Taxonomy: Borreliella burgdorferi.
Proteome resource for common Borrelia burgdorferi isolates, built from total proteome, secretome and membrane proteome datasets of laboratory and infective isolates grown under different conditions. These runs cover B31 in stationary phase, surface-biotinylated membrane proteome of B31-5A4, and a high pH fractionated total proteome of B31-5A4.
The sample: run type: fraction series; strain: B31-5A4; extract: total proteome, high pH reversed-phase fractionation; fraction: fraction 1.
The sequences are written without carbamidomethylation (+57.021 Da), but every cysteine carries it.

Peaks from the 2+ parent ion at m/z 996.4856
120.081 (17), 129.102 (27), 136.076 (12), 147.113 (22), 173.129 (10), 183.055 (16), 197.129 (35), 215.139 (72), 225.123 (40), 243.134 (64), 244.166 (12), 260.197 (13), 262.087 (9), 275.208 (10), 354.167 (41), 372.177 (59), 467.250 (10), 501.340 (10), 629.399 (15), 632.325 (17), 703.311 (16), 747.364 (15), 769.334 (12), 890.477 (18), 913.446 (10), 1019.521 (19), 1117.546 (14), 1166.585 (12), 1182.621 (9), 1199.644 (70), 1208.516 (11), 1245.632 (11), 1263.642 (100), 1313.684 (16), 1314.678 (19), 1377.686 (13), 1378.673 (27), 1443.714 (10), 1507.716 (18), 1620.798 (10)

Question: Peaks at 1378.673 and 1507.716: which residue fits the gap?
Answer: The match is glutamate (E): gap 129.043, residue mass 129.043.

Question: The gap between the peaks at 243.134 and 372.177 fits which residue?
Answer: The difference is 129.043, which corresponds to glutamate (E), residue mass 129.043.

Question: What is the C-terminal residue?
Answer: K = lysine.

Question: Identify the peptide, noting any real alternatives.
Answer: EIELEN(+0.98)PFENM(+15.99)GAQLLK
Probability correct: 0.99

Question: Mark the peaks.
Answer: 120.081 [immonium F], 129.102 [y(1)-H2O], 147.113 [y(1)], 215.139 [a(2)], 225.123 [b(2)-H2O], 243.134 [b(2)], 260.197 [y(2)], 262.087 [int. NM(+15.99)], 354.167 [b(3)-H2O], 372.177 [b(3)], 467.250 [b(4)-H2O], 501.340 [y(4)], 629.399 [y(6)], 632.325 [y(11)(2+)], 890.477 [y(8)], 1019.521 [y(9)], 1166.585 [y(10)], 1199.644 [y(11)-CH4SO], 1245.632 [y(11)-H2O], 1263.642 [y(11)], 1314.678 [y(12)-CH4SO], 1378.673 [y(12)], 1443.714 [y(13)-CH4SO], 1507.716 [y(13)], 1620.798 [y(14)]

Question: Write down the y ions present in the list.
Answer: y1, y2, y4, y6, y8, y9, y10, y11, y12, y13 and y14.

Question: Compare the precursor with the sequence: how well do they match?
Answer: The computed m/z is 996.4852; the error is therefore +0.4 ppm.

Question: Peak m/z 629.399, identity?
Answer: The peak at m/z 629.399 is y(6): the last 6 residues (GAQLLK), charge 1+.